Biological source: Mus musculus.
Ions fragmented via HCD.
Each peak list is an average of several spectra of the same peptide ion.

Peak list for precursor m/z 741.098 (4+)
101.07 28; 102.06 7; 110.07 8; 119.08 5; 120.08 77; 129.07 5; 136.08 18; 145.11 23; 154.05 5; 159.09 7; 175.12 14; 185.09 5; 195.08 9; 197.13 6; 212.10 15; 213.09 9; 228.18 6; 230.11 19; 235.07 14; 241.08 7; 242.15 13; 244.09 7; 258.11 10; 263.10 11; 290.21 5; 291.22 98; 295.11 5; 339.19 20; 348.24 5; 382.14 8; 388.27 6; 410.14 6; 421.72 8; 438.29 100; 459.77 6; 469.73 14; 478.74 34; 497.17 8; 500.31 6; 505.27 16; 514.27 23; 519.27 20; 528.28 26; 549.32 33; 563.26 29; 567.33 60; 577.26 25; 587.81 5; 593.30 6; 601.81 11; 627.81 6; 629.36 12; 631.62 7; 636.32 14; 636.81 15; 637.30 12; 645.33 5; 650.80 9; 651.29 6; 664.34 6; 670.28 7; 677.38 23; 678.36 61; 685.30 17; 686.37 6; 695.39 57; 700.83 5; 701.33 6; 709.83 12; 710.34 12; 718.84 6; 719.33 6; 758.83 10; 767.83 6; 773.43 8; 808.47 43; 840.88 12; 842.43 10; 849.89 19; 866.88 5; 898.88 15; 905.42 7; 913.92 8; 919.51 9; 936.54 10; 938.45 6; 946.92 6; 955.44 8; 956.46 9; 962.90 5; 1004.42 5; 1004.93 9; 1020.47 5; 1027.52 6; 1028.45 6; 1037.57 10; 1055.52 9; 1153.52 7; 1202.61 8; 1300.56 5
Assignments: 291.22 y1+ +K[iTRAQ4plex], 438.29 y2+ +F, 567.33 y3+ +E, 695.39 y4+ +Q, 808.47 y5+ +I, 936.54 y6+ +Q, 1037.57 y7+ +T, 500.31 b4+, 629.36 b5+ +E, 686.37 b6+ +G, 1153.52 b10+, 577.26 b10++, 1300.56 b11+ +F, 650.80 b11++, 767.83 b13++ +SM[Oxidation], 898.88 b15++ +FD, 962.90 b16++ +Q, 549.32 y3-H2O+, 677.38 y4-H2O+, 678.36 y4-NH3+, 339.19 y4-H2O++, 919.51 y6-NH3+, 459.77 y6-H2O++, 242.15 b4-NH3++, 842.43 b8-H3PO4+, 421.72 b8-H3PO4++, 956.46 b9-H3PO4+, 478.74 b9-H3PO4++, 528.28 b10-H3PO4++, 1202.61 b11-H3PO4+, 601.81 b11-H3PO4++, 645.33 b12-H3PO4++, 685.30 b12-H2O++, 718.84 b13-H3PO4++, 758.83 b13-H2O++, 849.89 b15-H3PO4++, 913.92 b16-H3PO4++, 1004.42 b17-H2O++, 1004.93 b17-NH3++, 129.07 internal-AG, 212.10 internal-QT-H2O, 230.11 internal-QT, 235.07 internal-SM[Oxidation], 244.09 internal-DQ, 258.11 internal-QE, 263.10 internal-FD, 295.11 internal-M[Oxidation]F, 382.14 internal-FSM[Oxidation], 410.14 internal-M[Oxidation]FD, 497.17 internal-SM[Oxidation]FD, 101.07 immonium Q, 102.06 immonium E, 120.08 immonium F, 145.11 tag ion, 651.29 b11++ isotope, 719.33 b13-H3PO4++ isotope
Proposed sequence: [iTRAQ4plex]-RAGAEGSS[Phospho]NVFSM[Oxidation]FDQTQIQEFK[iTRAQ4plex], medium, 65% / [iTRAQ4plex]-RAGAEGS[Phospho]SNVFSM[Oxidation]FDQTQIQEFK[iTRAQ4plex], very low, 35%
Positional isomers that this scan does not fully resolve.
Protein: Myosin regulatory light chain 11 (Myl11, P97457)
Location: 9-31
Protein's organism: Mus musculus